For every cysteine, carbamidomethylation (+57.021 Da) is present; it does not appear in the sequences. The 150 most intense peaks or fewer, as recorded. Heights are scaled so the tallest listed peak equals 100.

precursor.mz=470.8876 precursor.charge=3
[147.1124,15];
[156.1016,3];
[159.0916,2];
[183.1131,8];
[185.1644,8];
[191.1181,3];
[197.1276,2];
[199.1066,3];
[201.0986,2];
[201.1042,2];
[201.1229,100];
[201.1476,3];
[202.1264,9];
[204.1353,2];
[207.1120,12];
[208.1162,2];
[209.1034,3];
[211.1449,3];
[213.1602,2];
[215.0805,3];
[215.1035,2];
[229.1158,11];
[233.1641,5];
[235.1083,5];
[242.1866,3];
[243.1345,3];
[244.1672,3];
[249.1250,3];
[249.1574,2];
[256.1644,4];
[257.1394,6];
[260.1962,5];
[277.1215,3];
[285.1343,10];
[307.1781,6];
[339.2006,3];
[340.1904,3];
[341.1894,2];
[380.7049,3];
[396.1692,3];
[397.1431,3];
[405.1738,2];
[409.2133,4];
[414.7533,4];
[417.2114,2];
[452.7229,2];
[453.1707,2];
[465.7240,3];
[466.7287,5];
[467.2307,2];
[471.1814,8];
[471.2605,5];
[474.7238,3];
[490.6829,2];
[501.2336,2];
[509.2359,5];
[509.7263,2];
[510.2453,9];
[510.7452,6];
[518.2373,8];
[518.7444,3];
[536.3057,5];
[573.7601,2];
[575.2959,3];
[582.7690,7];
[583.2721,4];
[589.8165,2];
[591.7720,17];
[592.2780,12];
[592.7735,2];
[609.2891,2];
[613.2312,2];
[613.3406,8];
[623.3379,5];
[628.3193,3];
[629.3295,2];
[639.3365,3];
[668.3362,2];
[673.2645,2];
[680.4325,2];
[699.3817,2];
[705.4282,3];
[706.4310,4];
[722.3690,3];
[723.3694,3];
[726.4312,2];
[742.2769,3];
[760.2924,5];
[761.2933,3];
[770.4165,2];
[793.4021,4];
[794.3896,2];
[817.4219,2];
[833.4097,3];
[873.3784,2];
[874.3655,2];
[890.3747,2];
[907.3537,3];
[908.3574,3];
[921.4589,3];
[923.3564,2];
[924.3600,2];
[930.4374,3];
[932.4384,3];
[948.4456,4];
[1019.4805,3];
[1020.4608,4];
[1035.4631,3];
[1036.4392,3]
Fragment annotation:
m/z 147.1124: y1
m/z 260.1962: y2
m/z 204.1353: y3++
m/z 536.3057: y4
m/z 623.3379: y5
m/z 833.4097: y7
m/z 417.2114: y7++
m/z 948.4456: y8
m/z 474.7238: y8++
m/z 1035.4631: y9
m/z 518.2373: y9++
m/z 591.7720: y10++
m/z 229.1158: b2
m/z 242.1866: y2-H2O
m/z 930.4374: y8-H2O
m/z 465.7240: y8-H2O++
m/z 509.2359: y9-H2O++
m/z 509.7263: y9-NH3++
m/z 582.7690: y10-H2O++
m/z 201.1229: a2
m/z 207.1120: internal FS-CO
m/z 235.1083: internal FS
m/z 202.1264: a2 iso1
m/z 208.1162: internal FS-CO iso1
m/z 583.2721: y10-H2O++ iso1
m/z 592.2780: y10++ iso1
Proposed peptides:
1. DLFSDGH[+15.9949]SEFLK [65%]
Precursor neutral mass: 1409.641 Da

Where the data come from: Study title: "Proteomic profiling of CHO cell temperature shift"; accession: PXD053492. Organism(s): Cricetulus griseus. The digestion used trypsin. Acquisition: HCD on Orbitrap Eclipse.